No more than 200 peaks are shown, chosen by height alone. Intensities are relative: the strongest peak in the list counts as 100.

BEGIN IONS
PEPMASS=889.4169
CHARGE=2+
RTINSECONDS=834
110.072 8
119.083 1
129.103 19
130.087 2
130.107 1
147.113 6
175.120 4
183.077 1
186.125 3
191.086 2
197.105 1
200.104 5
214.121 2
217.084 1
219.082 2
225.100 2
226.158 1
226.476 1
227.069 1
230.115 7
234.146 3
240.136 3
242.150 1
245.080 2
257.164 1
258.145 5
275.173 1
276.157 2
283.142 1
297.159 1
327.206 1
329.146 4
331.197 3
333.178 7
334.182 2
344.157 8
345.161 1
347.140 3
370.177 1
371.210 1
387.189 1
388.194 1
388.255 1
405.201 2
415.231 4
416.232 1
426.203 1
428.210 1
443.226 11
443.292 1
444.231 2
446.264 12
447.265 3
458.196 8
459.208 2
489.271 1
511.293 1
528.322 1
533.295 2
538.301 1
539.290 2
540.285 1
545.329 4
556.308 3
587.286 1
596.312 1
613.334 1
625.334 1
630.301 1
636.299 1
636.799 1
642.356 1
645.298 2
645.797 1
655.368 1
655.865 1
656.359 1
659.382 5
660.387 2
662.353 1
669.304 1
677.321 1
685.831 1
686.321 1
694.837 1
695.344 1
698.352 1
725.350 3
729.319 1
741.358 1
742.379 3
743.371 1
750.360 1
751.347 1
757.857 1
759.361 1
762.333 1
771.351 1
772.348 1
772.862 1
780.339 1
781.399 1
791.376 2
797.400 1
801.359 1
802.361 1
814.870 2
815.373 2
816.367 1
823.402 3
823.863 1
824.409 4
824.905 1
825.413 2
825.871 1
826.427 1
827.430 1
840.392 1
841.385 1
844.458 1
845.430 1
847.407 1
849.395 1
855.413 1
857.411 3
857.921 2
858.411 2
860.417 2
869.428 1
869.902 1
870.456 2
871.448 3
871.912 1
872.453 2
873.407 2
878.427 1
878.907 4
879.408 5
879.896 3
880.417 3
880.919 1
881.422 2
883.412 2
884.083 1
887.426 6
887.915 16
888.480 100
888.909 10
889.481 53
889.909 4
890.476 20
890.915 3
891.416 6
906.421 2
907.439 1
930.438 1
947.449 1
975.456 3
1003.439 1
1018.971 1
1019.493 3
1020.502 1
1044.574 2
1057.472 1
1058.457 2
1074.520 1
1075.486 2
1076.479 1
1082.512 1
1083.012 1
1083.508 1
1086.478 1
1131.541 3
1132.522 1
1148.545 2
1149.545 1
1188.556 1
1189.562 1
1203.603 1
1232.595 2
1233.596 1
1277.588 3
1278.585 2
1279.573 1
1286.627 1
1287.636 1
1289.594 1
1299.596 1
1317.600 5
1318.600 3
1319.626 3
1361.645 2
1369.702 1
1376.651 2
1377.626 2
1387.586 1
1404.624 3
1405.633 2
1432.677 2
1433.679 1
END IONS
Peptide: AQEVM[Oxidation]KQEDAEDLQK - 90%
Mods: oxidation on M5
Monoisotopic mass: 1776.8200 Da
Mass error: -0.4 ppm
Explained intensity: 10%
Annotated peaks: 129.103 [y_1-18]; 147.113 [y_1]; 200.104 [b_2]; 258.145 [y_2-17]; 329.146 [b_3]; 725.350 [y_12^2]; 130.087 [y_1-17]; 1432.677 [y_12-17]; 1058.457 [b_9-17]; 1286.627 [y_11-64]; 130.107 [y_1-18 isotope]; 801.359 [y_7-17]; 1083.508 [b_10-64 isotope]; 275.173 [y_2]; 183.077 [b_2-17]; 1287.636 [y_11-64 isotope]; 257.164 [y_2-18]; 1433.679 [y_12-17 isotope]; 1082.512 [b_10-64]; 802.361 [y_7-17 isotope]; 1057.472 [b_9-18]; 686.321 [b_6-17]; 388.255 [y_3]

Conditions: Protease: trypsin. Fragmentation mode: HCD.